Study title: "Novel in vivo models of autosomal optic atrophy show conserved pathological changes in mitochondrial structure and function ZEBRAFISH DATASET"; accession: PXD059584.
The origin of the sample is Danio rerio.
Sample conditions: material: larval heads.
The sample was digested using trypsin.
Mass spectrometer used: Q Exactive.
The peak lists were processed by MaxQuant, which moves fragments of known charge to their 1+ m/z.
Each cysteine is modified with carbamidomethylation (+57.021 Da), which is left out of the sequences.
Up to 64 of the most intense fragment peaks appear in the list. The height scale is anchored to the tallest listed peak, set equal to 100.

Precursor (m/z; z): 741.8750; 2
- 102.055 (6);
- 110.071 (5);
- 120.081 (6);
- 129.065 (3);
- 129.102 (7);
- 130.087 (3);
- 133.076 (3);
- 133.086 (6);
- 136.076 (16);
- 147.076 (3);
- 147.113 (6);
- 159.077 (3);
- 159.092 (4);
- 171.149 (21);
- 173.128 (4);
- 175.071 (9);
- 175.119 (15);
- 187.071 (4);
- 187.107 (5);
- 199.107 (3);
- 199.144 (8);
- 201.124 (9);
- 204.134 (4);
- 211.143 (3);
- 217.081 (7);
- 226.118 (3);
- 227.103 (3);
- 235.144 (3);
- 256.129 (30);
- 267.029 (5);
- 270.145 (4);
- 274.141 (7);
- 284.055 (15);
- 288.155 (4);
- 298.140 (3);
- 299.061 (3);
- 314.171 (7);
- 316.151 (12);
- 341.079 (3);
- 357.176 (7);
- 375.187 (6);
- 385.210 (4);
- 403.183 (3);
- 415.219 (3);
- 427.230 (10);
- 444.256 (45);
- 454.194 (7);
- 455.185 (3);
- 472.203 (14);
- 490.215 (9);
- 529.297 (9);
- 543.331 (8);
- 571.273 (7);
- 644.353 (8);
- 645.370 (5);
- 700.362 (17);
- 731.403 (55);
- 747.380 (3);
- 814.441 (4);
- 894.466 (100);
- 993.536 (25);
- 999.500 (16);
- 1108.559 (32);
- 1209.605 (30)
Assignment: SSVTDVYSTVPTAR
Assignment confidence: 0.99
Alternative assignments: none close
Calculated monoisotopic mass: 1481.7362 Da
Bond coverage: 8 of 13
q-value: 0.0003
Source protein: Thymopoietin b (tmpob, Q503J3)
Location: 279-292
Organism: Danio rerio
Measured neutral mass: 1481.735 Da
Assignments: 136.076 = imm Y, 147.076 = a2, 173.128 = int VT-CO, 175.071 = b2, 175.119 = y1, 187.107 = int SV, 199.107 = int PT, 201.124 = int VT, 217.081 = int TD, 256.129 = b3-H2O, 270.145 = int PTA, 274.141 = b3, 288.155 = int SVT, 298.140 = int VTD-H2O, 316.151 = int VTD, 357.176 = b4-H2O, 375.187 = b4, 385.210 = int STVP, 403.183 = int SVTD, 415.219 = int VTDV, 427.230 = y4-NH3, 444.256 = y4, 472.203 = b5-H2O, 490.215 = b5, 571.273 = b6-H2O, 731.403 = y7, 894.466 = y8, 993.536 = y9, 1108.559 = y10, 1209.605 = y11